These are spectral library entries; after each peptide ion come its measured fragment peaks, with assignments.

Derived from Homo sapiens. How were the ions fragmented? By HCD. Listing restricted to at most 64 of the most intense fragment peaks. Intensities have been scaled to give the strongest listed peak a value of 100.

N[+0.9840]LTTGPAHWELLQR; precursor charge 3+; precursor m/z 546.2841
```text
peak 110.071 24.90 (immonium H)
peak 120.080 5.66
peak 127.086 3.60 (internal GP-CO)
peak 129.102 4.56
peak 130.086 6.47
peak 136.075 7.04
peak 138.090 5.76
peak 141.102 10.97
peak 143.117 6.84
peak 147.058 10.81
peak 155.081 2.97 (internal GP)
peak 155.117 4.74
peak 156.101 4.19
peak 157.096 4.69
peak 158.092 3.35 (y1-NH3+)
peak 159.091 8.36 (immonium W)
peak 175.053 5.43
peak 175.118 25.05 (y1+)
peak 183.112 17.59
peak 184.096 3.20
peak 185.091 8.10
peak 186.123 6.49
peak 200.139 21.59
peak 201.122 100.00 (a2+)
peak 211.107 3.12 (b2-H2O+)
peak 223.106 4.45
peak 228.133 4.44
peak 229.117 15.58 (b2+)
peak 250.987 11.77
peak 266.148 2.89
peak 271.175 2.59
peak 284.159 4.64
peak 286.150 3.91 (y2-NH3+)
peak 288.201 8.33
peak 301.185 3.65
peak 303.177 4.81 (y2+)
peak 306.157 8.36 (internal PAH)
peak 312.153 4.66 (b3-H2O+)
peak 322.131 2.53
peak 330.165 4.22 (b3+)
peak 363.175 3.40 (internal GPAH)
peak 416.259 6.84 (y3+)
peak 435.270 6.51
peak 446.214 2.64
peak 464.223 1.66
peak 491.263 2.66 (y7++)
peak 522.300 17.90
peak 529.258 2.42
peak 529.342 19.90 (y4+)
peak 537.275 3.42
peak 623.297 2.89
peak 625.311 4.58
peak 640.377 3.01 (y5-H2O+)
peak 658.385 27.15 (y5+)
peak 662.356 2.89
peak 694.331 21.19
peak 696.345 18.55
peak 729.366 4.98
peak 842.449 4.53
peak 843.447 6.72
peak 844.463 30.96 (y6+)
peak 979.467 3.49 (b9+)
peak 980.486 2.62
peak 981.521 12.46 (y7+)
```
Probability: 99%